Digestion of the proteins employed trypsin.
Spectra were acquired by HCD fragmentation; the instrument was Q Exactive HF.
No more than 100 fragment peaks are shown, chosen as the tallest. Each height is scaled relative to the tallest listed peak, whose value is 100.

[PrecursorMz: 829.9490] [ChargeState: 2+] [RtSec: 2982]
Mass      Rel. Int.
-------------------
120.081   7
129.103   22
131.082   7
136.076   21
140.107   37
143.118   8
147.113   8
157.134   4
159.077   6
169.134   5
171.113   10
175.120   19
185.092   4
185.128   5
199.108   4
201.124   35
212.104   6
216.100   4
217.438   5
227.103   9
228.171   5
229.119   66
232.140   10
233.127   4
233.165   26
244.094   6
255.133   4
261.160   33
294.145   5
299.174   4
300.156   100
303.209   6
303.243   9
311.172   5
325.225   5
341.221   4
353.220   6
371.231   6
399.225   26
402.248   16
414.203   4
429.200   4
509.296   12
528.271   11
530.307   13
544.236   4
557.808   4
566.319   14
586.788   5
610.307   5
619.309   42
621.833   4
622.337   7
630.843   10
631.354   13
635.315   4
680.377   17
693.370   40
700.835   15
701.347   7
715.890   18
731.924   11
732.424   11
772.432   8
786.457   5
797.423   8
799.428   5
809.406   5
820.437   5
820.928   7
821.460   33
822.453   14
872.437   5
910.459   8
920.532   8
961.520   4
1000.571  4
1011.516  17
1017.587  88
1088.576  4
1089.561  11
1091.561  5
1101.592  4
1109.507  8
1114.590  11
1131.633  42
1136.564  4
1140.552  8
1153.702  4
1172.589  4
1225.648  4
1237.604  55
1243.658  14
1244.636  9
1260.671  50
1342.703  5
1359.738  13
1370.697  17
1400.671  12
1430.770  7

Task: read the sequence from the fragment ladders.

The precursor's neutral mass is 1657.883 Da, given m/z 829.9490 and charge 2+.

y ladder, read from the C-terminal end, beginning with water plus a proton (19.018):
y1 175.120: +156.102 = R
y2 232.140: +57.020 = G
y4 402.248: +170.108 = possibly A + V, or G + L/I (order not shown)
y5 530.307: +128.059 = Q
y6 693.370: +163.063 = Y
y7 821.460: +128.090 = K
y8 920.532: +99.072 = V
y9 1017.587: +97.055 = P
y10 1131.633: +114.046 = N
y11 1260.671: +129.038 = E
y12 1359.738: +99.067 = V
y13 1430.770: +71.032 = A
From: last y ion; to: whole peptide (MH+); difference: 228.12 = possibly D + L/I, or E + V (order not shown)

b ladder, starting at 1.007 for a proton, read from the N-terminus:
b2 229.119: +228.112 = possibly D + L/I, or E + V, or M + P (order not shown)
b3 300.156: +71.037 = A
b4 399.225: +99.069 = V
b5 528.271: +129.046 = E

Combined: (228.112 Da)AVENPVKYQ(170.108 Da)GR. These steps give only the mass of each gap.

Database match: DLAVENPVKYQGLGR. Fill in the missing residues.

228.112 Da is DL, whose residues add up to 228.111.
170.108 Da is GL, whose residues add up to 170.106.
Peptide mass: 1657.879 Da (calculated).

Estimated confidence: high, 99%
What each peak is: 175.120 [y1+]; 232.140 [y2+]; 402.248 [y4+]; 530.307 [y5+]; 693.370 [y6+]; 821.460 [y7+]; 920.532 [y8+]; 1017.587 [y9+]; 509.296 [y9++]; 1131.633 [y10+]; 566.319 [y10++]; 1260.671 [y11+]; 630.843 [y11++]; 1359.738 [y12+]; 680.377 [y12++]; 1430.770 [y13+]; 715.890 [y13++]; 772.432 [y14++]; 229.119 [b2+]; 300.156 [b3+]; 399.225 [b4+]; 528.271 [b5+]; 1000.571 [y9-NH3+]; 1114.590 [y10-NH3+]; 557.808 [y10-NH3++]; 1243.658 [y11-NH3+]; 621.833 [y11-H2O++]; 1342.703 [y12-NH3+]; 201.124 [a2+]; 371.231 [a4+]; 143.118 [int. AV-CO]; 157.134 [int. LA-CO]; 171.113 [int. AV]; 185.128 [int. LA]; 212.104 [int. NP]; 216.100 [int. EN-CO]; 228.171 [int. VK]; 244.094 [int. EN]; 299.174 [int. QGL]; 311.172 [int. NPV]; 325.225 [int. PVK]; 414.203 [int. AVEN]; 136.076 [imm(Y)]
Probably co-isolated: IFYPETTDIYDRK (2+), giving 147.113 [y1+]; 261.160 [b2+]; 910.459 [y7+]; 1011.516 [y8+]; 1140.552 [y9+]; 1237.604 [y10+]; 1400.671 [y11+]